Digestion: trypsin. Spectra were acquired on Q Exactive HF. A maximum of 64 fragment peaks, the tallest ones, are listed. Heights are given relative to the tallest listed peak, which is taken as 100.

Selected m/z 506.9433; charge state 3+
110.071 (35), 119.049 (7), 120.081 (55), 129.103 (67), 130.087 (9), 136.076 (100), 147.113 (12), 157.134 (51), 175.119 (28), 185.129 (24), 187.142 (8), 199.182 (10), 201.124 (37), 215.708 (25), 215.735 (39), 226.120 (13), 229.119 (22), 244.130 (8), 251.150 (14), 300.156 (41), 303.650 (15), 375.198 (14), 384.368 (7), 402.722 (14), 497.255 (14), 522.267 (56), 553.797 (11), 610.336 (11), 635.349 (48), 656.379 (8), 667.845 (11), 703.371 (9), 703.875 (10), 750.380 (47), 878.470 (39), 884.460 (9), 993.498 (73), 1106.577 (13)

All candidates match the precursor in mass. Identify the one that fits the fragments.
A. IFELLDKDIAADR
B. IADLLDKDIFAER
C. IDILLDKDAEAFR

B, i.e. IADLLDKDIFAER.

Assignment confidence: 0.99
Identified fragments: y8 at 993.498; y4 at 522.267; immonium F at 120.081; a2 at 157.134; y5 at 635.349; y6 at 750.380; b3 at 300.156; y7 at 878.470; DL-CO internal at 201.124; y1 at 175.119; b2 at 185.129; DL internal at 229.119; y8^2 at 497.255; y3 at 375.198; y9 at 1106.577; y11^2 at 667.845; y9^2 at 553.797; y10^2 at 610.336; y12^2+i at 703.875; y12^2 at 703.371; b8 at 884.460; DK internal at 244.130